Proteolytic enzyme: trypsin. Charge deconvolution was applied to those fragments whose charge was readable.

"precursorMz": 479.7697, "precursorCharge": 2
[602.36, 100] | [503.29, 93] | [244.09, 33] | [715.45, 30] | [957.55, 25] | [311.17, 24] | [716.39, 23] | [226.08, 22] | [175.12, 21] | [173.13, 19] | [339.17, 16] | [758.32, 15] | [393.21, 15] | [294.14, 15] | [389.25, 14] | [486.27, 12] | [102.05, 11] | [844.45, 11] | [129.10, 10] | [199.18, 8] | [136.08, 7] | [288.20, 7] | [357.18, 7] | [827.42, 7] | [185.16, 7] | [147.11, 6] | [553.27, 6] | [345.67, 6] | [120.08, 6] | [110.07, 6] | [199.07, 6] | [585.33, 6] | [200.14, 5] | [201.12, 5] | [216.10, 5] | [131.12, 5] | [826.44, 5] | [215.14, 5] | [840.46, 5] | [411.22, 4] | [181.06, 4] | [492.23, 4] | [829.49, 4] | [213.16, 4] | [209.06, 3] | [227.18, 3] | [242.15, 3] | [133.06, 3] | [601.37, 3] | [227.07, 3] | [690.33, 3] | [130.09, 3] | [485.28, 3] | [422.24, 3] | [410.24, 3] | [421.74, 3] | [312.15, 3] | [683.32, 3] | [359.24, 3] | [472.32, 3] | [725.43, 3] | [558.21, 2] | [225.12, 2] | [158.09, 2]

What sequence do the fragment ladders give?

Taking the precursor at m/z 479.7697 with its charge of 2+, we get a neutral mass of 957.525 Da.

y series (read from the C-terminus; start 19.018, water plus a proton):
y1 175.12: +156.10 = R
y2 288.20: +113.08 = L/I
y3 389.25: +101.05 = T
y4 503.29: +114.04 = N
y5 602.36: +99.07 = V
y6 715.45: +113.09 = L/I
y7 829.49: +114.04 = N
Between the last y ion and the whole peptide (MH+): 129.04 = E

b ladder as read from the N-terminus, with a proton (1.007) as the base:
b2 244.09: +243.08 = a gap consistent with D + Q, or E + N, or G + W
b3 357.18: +113.09 = L/I

With a calculated mass of 957.524 Da, ENIVNTIR is the matched peptide. Caveat: nothing in these steps tells L from I.

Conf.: 0.99
Assigned peaks: 102.05 (a1), 158.09 (y1-17), 175.12 (y1), 185.16 (internal IV-28), 213.16 (internal IV), 215.14 (internal TI), 216.10 (a2), 226.08 (b2-18), 227.07 (b2-17), 244.09 (b2), 288.20 (y2), 339.17 (b3-18), 357.18 (b3), 389.25 (y3), 485.28 (y4-18), 486.27 (y4-17), 503.29 (y4), 585.33 (y5-17), 602.36 (y5), 715.45 (y6), 829.49 (y7)